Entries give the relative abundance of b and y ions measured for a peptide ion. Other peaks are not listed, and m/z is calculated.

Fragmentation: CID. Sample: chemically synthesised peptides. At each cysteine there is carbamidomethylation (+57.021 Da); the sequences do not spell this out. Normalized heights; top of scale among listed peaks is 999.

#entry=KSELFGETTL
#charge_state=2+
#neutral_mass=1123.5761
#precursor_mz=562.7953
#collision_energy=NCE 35
peak|m/e|Intensity|annotation
1|216.1343|24|b2
2|233.1496|270|y2
3|303.1683|3|b5²⁺
4|334.1973|266|y3
5|345.1768|70|b3
6|396.2003|9|b7²⁺
7|446.7242|32|b8²⁺
8|458.2609|522|b4
9|463.2399|58|y4
10|497.2480|397|b9²⁺
11|520.2613|556|y5
12|605.3293|999|b5
13|662.3508|114|b6
14|667.3297|507|y6
15|780.4138|110|y7
16|791.3934|753|b7
17|892.4411|578|b8
18|909.4564|32|y8
19|993.4888|680|b9
20|996.4884|8|y9

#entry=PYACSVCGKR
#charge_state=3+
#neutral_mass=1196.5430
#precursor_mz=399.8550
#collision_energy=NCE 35
peak|m/e|Intensity|annotation
1|175.1190|35|y1
2|180.6213|4|y3²⁺
3|261.1234|161|b2
4|303.2139|8|y2
5|310.1709|17|y5²⁺
6|332.1605|30|b3
7|353.6869|30|y6²⁺
8|360.2354|109|y3
9|433.7022|136|y7²⁺
10|469.2208|999|y8²⁺
11|492.1911|25|b4
12|520.2661|302|y4
13|550.7524|756|y9²⁺
14|579.2231|91|b5
15|619.3344|43|y5
16|678.2916|21|b6
17|706.3665|55|y6
18|838.3222|1|b7
19|866.3971|10|y7
20|895.3437|1|b8

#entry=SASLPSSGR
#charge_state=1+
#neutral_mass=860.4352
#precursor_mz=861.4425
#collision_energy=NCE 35
peak|m/e|Intensity|annotation
1|246.1084|19|b3
2|319.1725|110|y3
3|359.1925|43|b4
4|406.2045|44|y4
5|456.2453|73|b5
6|503.2572|999|y5
7|543.2773|35|b6
8|616.3413|457|y6
9|630.3093|55|b7
10|687.3308|55|b8
11|703.3734|359|y7
12|774.4105|97|y8

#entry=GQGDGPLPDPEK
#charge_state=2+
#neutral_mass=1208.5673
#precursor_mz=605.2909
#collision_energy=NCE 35
peak|m/e|Intensity|annotation
1|186.0873|108|b2
2|243.1088|32|b3
3|276.1554|14|y2
4|358.1357|134|b4
5|373.2082|836|y3
6|398.2160|55|y7²⁺
7|415.1572|63|b5
8|426.7267|16|y8²⁺
9|484.2402|2|y9²⁺
10|488.2351|59|y4
11|512.7509|41|y10²⁺
12|576.7802|21|y11²⁺
13|585.2878|999|y5
14|625.2940|231|b7
15|698.3719|33|y6
16|722.3468|32|b8
17|795.4247|292|y7
18|837.3737|755|b9
19|852.4462|502|y8
20|934.4265|2|b10
21|967.4731|112|y9
22|1024.4945|781|y10
23|1063.4691|100|b11

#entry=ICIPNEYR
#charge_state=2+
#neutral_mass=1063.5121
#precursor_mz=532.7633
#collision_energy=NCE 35
peak|m/e|Intensity|annotation
1|175.1190|3|y1
2|274.1220|389|b2
3|291.1375|1|y4²⁺
4|338.1823|56|y2
5|387.2061|348|b3
6|396.2060|29|y6²⁺
7|467.2249|7|y3
8|476.2213|64|y7²⁺
9|484.2588|4|b4
10|581.2678|11|y4
11|598.3018|1|b5
12|678.3206|999|y5
13|727.3444|37|b6
14|791.4046|530|y6
15|890.4077|7|b7
16|951.4353|23|y7

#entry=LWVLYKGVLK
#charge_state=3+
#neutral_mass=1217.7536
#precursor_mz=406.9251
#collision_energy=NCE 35
peak|m/e|Intensity|annotation
1|147.1128|12|y1
2|180.1363|1|y3²⁺
3|208.6470|1|y4²⁺
4|260.1969|7|y2
5|300.1707|164|b2
6|354.2262|22|y6²⁺
7|359.2653|1|y3
8|399.2391|18|b3
9|402.2444|1|b6²⁺
10|410.7682|7|y7²⁺
11|416.2867|44|y4
12|460.3024|999|y8²⁺
13|480.2893|6|b8²⁺
14|512.3231|6|b4
15|536.8313|1|b9²⁺
16|544.3817|28|y5
17|553.3420|674|y9²⁺
18|675.3865|13|b5
19|707.4450|42|y6
20|803.4814|1|b6
21|820.5291|13|y7
22|860.5029|1|b7
23|919.5975|1|y8
24|959.5713|9|b8

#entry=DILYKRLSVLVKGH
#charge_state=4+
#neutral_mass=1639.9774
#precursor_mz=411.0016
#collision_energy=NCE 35
peak|m/e|Intensity|annotation
1|114.4026|1|y3³⁺
2|147.4254|1|y4³⁺
3|156.0768|98|y1
4|213.0982|52|y2
5|218.1429|1|y6³⁺
6|229.1183|119|b2
7|247.1535|2|y7³⁺
8|277.1765|54|y5²⁺
9|284.8482|2|y8³⁺
10|301.5201|2|b7³⁺
11|326.7107|23|y6²⁺
12|330.5308|3|b8³⁺
13|341.1932|78|y3
14|342.2024|39|b3
15|363.5536|5|b9³⁺
16|370.2267|3|y7²⁺
17|426.7687|16|y8²⁺
18|434.2711|527|b11³⁺
19|440.2616|107|y4
20|451.7766|4|b7²⁺
21|471.6294|999|y12³⁺
22|476.9694|5|b12³⁺
23|495.2926|15|b8²⁺
24|504.8193|31|y9²⁺
25|505.2657|31|b4
26|509.3241|65|y13³⁺
27|544.8268|41|b9²⁺
28|553.3456|63|y5
29|568.8668|128|y10²⁺
30|601.3688|54|b10²⁺
31|633.3607|2|b5
32|650.3984|52|y11²⁺
33|650.9030|73|b11²⁺
34|652.4141|17|y6
35|706.9404|3|y12²⁺
36|739.4461|3|y7
37|743.4612|2|b13²⁺
38|763.4825|1|y13²⁺
39|789.4617|1|b6
40|852.5302|1|y8
41|902.5458|1|b7
42|989.5778|1|b8
43|1088.6462|1|b9

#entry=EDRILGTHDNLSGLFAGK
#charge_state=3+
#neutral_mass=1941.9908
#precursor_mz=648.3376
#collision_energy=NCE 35
peak|m/e|Intensity|annotation
1|201.0926|7|b3²⁺
2|204.1343|80|y2
3|245.0768|8|b2
4|275.1714|153|y3
5|296.6763|5|y6²⁺
6|314.1767|3|b5²⁺
7|340.1923|25|y7²⁺
8|393.2112|21|b7²⁺
9|401.1779|100|b3
10|422.2398|169|y4
11|461.7407|457|b8²⁺
12|511.2693|77|y10²⁺
13|514.2620|76|b4
14|519.2542|871|b9²⁺
15|535.3239|93|y5
16|576.2756|999|b10²⁺
17|579.7988|465|y11²⁺
18|592.3453|334|y6
19|627.3461|355|b5
20|630.3226|247|y12²⁺
21|632.8177|714|b11²⁺
22|658.8333|108|y13²⁺
23|676.3337|172|b12²⁺
24|679.3774|999|y7
25|684.3675|128|b6
26|704.8444|185|b13²⁺
27|715.3754|96|y14²⁺
28|761.3864|566|b14²⁺
29|771.9174|71|y15²⁺
30|785.4152|401|b7
31|792.4614|334|y8
32|834.9207|496|b15²⁺
33|870.4392|411|b16²⁺
34|898.9500|304|b17²⁺
35|906.5043|593|y9
36|907.4814|342|y17²⁺
37|922.4741|28|b8
38|1021.5313|540|y10
39|1037.5011|18|b9
40|1151.5439|19|b10
41|1158.5902|25|y11
42|1264.6281|3|b11
43|1316.6593|5|y13
44|1351.6600|5|b12
45|1429.7434|3|y14
46|1542.8275|3|y15

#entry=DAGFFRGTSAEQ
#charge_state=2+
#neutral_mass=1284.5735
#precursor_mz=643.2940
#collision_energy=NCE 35
peak|m/e|Intensity|annotation
1|187.0713|16|b2
2|244.0928|105|b3
3|276.1190|152|y2
4|347.1561|84|y3
5|376.1797|1|b7²⁺
6|391.1612|138|b4
7|434.1881|214|y4
8|448.2170|12|y8²⁺
9|470.2196|8|b9²⁺
10|505.7382|26|b10²⁺
11|521.7513|101|y9²⁺
12|535.2358|41|y5
13|538.2296|112|b5
14|550.2620|251|y10²⁺
15|570.2595|211|b11²⁺
16|585.7805|98|y11²⁺
17|592.2573|179|y6
18|694.3307|271|b6
19|748.3584|222|y7
20|751.3522|51|b7
21|852.3999|570|b8
22|895.4268|544|y8
23|939.4319|325|b9
24|1010.4690|714|b10
25|1042.4952|66|y9
26|1099.5167|53|y10
27|1139.5116|999|b11
28|1170.5538|1|y11

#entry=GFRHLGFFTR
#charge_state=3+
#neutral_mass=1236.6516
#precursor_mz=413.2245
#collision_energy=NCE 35
peak|m/e|Intensity|annotation
1|175.1190|44|y1
2|181.1028|1|b3²⁺
3|205.0972|21|b2
4|212.1212|21|y3²⁺
5|249.6322|132|b4²⁺
6|276.1666|157|y2
7|285.6554|82|y4²⁺
8|306.1743|499|b5²⁺
9|314.1661|11|y5²⁺
10|334.6850|524|b6²⁺
11|361.1983|54|b3
12|370.7081|240|y6²⁺
13|408.2192|181|b7²⁺
14|423.2350|450|y3
15|439.2376|31|y7²⁺
16|481.7534|90|b8²⁺
17|498.2572|785|b4
18|517.2881|157|y8²⁺
19|532.2772|18|b9²⁺
20|570.3035|548|y4
21|590.8223|38|y9²⁺
22|611.3412|50|b5
23|627.3250|999|y5
24|668.3627|66|b6
25|740.4090|59|y6
26|815.4311|16|b7
27|877.4679|2|y7

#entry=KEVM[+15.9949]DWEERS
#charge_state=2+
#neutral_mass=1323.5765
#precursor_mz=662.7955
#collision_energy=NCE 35
peak|m/e|Intensity|annotation
1|258.1448|85|b2
2|262.1510|132|y2
3|310.1414|12|b5²⁺
4|357.2133|132|b3
5|391.1936|542|y3
6|403.1811|11|b6²⁺
7|411.1748|37|y6²⁺
8|484.6925|44|y7²⁺
9|504.2487|83|b4
10|520.2361|175|y4
11|534.2267|70|y8²⁺
12|610.2742|999|b9²⁺
13|619.2756|756|b5
14|706.3155|828|y5
15|805.3549|91|b6
16|821.3424|352|y6
17|934.3975|411|b7
18|968.3778|423|y7
19|1063.4401|106|b8
20|1067.4463|426|y8
21|1196.4888|420|y9

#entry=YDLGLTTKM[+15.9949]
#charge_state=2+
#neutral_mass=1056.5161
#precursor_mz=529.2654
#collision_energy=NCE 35
peak|m/e|Intensity|annotation
1|166.0532|196|y1
2|248.6254|5|y4²⁺
3|279.0975|398|b2
4|294.1482|93|y2
5|305.1674|11|y5²⁺
6|333.6782|20|y6²⁺
7|390.2202|220|y7²⁺
8|392.1816|187|b3
9|395.1959|160|y3
10|446.7424|266|b8²⁺
11|447.7337|57|y8²⁺
12|449.2031|115|b4
13|496.2436|999|y4
14|562.2871|316|b5
15|609.3276|216|y5
16|663.3348|73|b6
17|666.3491|814|y6
18|764.3825|82|b7
19|779.4332|545|y7
20|892.4775|466|b8
21|894.4601|63|y8

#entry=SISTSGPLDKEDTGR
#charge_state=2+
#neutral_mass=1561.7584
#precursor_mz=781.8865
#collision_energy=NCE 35
peak|m/e|Intensity|annotation
1|232.1404|9|y2
2|288.1554|32|b3
3|333.1881|566|y3
4|389.2031|32|b4
5|410.6934|29|y7²⁺
6|448.2150|212|y4
7|467.2354|42|y8²⁺
8|476.2351|29|b5
9|515.7618|60|y9²⁺
10|533.2566|32|b6
11|544.2725|184|y10²⁺
12|558.2826|35|b11²⁺
13|577.2576|140|y5
14|587.7886|165|y11²⁺
15|615.7961|24|b12²⁺
16|630.3093|10|b7
17|638.3124|243|y12²⁺
18|666.3199|50|b13²⁺
19|681.8284|999|y13²⁺
20|705.3526|590|y6
21|738.3704|175|y14²⁺
22|743.3934|39|b8
23|820.3795|215|y7
24|858.4203|92|b9
25|933.4636|35|y8
26|986.5153|38|b10
27|1030.5164|468|y9
28|1087.5378|630|y10
29|1115.5579|96|b11
30|1174.5698|304|y11
31|1230.5848|521|b12
32|1275.6176|112|y12
33|1331.6326|36|b13
34|1362.6495|125|y13
35|1388.6539|40|b14